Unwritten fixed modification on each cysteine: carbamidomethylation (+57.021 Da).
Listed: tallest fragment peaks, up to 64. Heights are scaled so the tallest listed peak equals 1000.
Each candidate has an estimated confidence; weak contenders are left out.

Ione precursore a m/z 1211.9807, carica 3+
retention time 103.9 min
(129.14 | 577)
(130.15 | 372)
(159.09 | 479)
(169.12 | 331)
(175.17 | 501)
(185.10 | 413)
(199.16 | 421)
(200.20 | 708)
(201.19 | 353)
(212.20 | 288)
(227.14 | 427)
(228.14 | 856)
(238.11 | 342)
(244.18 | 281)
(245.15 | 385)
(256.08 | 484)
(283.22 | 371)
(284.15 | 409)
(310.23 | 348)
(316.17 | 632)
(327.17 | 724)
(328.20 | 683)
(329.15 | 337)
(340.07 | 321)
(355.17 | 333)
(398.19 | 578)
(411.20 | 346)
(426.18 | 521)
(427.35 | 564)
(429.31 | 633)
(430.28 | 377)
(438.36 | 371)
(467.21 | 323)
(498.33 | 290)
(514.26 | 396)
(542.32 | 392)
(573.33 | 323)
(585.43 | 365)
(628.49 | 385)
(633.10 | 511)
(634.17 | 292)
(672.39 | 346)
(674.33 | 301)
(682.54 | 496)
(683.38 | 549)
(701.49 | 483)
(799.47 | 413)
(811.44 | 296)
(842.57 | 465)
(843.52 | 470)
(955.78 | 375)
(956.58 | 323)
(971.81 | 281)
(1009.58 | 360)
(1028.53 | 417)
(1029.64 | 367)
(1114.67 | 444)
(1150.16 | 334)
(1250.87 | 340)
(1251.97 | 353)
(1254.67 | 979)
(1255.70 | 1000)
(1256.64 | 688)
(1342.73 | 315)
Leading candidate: ISDLLKEPLWSVVQAQPSAAVFPEGEGLAQVQAR
Assignment confidence: 90%
Not ruled out: none in contention
Modifications: none; Molecular formula: C164H261N43O50; Calculated monoisotopic mass: 3632.9202 Da; Precursor error: +0.0 ppm; Matched intensity: 24%; Bonds covered: 11 of 33; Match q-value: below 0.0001; Protein match: Phosphoglycerate mutase family protein (MSMEG_4193, A0QZY4); Taxon: Mycolicibacterium smegmatis
Fragment ions:
(129.14 | 577) [none]
(130.15 | 372) [none]
(159.09 | 479) [Imm-W]
(169.12 | 331) [none]
(175.17 | 501) [y1]
(185.10 | 413) [none]
(199.16 | 421) [none]
(200.20 | 708) [none]
(201.19 | 353) [none]
(212.20 | 288) [none]
(227.14 | 427) [none]
(228.14 | 856) [y2-H2O]
(238.11 | 342) [none]
(244.18 | 281) [none]
(245.15 | 385) [none]
(256.08 | 484) [none]
(283.22 | 371) [none]
(284.15 | 409) [none]
(310.23 | 348) [none]
(316.17 | 632) [b3]
(327.17 | 724) [none]
(328.20 | 683) [none]
(329.15 | 337) [none]
(340.07 | 321) [none]
(355.17 | 333) [none]
(398.19 | 578) [none]
(411.20 | 346) [none]
(426.18 | 521) [none]
(427.35 | 564) [none]
(429.31 | 633) [b4]
(430.28 | 377) [none]
(438.36 | 371) [none]
(467.21 | 323) [none]
(498.33 | 290) [none]
(514.26 | 396) [none]
(542.32 | 392) [b5]
(573.33 | 323) [none]
(585.43 | 365) [none]
(628.49 | 385) [none]
(633.10 | 511) [none]
(634.17 | 292) [none]
(672.39 | 346) [y6]
(674.33 | 301) [none]
(682.54 | 496) [none]
(683.38 | 549) [none]
(701.49 | 483) [none]
(799.47 | 413) [b7]
(811.44 | 296) [none]
(842.57 | 465) [y8]
(843.52 | 470) [none]
(955.78 | 375) [none]
(956.58 | 323) [none]
(971.81 | 281) [y9]
(1009.58 | 360) [b9]
(1028.53 | 417) [y10]
(1029.64 | 367) [none]
(1114.67 | 444) [none]
(1150.16 | 334) [none]
(1250.87 | 340) [none]
(1251.97 | 353) [none]
(1254.67 | 979) [y12]
(1255.70 | 1000) [none]
(1256.64 | 688) [none]
(1342.73 | 315) [none]

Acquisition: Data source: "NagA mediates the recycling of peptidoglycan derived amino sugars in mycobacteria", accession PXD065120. Derived from Mycolicibacterium smegmatis. The sample: material: whole cells; medium: Middlebrook 7H9; time: mid-exponential phase (OD600 0.8); genotype: nagA deletion mutant. The digestion used trypsin. Measurements were performed with Orbitrap Fusion as the instrument. The fragment scans are low resolution (about ±0.5 m/z).